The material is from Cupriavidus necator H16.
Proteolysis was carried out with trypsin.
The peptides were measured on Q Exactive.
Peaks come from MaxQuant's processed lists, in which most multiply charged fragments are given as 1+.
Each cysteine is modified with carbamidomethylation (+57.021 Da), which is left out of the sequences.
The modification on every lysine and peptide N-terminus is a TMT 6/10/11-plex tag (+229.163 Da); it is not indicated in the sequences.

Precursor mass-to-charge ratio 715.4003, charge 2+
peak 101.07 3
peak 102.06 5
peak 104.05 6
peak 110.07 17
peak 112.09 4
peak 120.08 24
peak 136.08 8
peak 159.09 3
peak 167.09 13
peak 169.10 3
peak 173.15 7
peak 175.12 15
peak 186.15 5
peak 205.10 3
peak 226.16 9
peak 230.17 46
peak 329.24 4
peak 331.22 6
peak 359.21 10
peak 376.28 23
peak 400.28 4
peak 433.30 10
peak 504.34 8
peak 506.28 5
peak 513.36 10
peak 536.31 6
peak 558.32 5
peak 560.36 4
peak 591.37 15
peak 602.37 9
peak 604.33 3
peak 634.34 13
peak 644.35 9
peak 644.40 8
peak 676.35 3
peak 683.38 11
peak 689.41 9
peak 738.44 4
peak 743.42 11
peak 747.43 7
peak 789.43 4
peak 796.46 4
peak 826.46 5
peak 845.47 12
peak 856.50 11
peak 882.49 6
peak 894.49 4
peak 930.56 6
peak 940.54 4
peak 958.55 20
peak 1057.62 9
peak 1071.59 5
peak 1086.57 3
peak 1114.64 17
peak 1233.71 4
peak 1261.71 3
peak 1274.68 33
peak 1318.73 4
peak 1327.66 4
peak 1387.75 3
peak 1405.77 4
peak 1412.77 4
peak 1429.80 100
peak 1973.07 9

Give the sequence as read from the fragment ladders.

The neutral mass of the precursor (m/z 715.4003, 2+) is 1428.786 Da.

y ions, from the C-terminus, starting at water plus a proton (19.018):
y1 376.28: +357.26 = K(+229.16)
y2 536.31: +160.03 = C(+57.02)
y3 683.38: +147.07 = F
y4 796.46: +113.08 = L/I
y6 1071.59: +275.13 = possibly F + Q
Step from the last y ion to MH+: 358.20 = E with the terminal +229.16

Here is the b series, read from the N-terminus and starting from a proton (1.007):
b1 359.21: +358.20 = E with the terminal +229.16
b2 506.28: +147.07 = F
b3 634.34: +128.06 = Q
b4 747.43: +113.09 = L/I
b5 894.49: +147.06 = F
Taking water and the last b ion from MH+ leaves 517.29 = possibly C(+57.02) + K(+229.16)

The spectrum matches EFQIFCK, whose calculated mass is 1428.784 Da. Note that the steps do not separate L from I.

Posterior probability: 0.99
What each peak is:
y1 376.28
y2 536.31
y3 683.38
y4 796.46
y6 1071.59
b1 359.21
b2 506.28
b3 634.34
b4 747.43
b5 894.49
a1 331.22
precursor 1429.80
imm Q 101.07
imm E 102.06
imm F 120.08
tag ion 230.17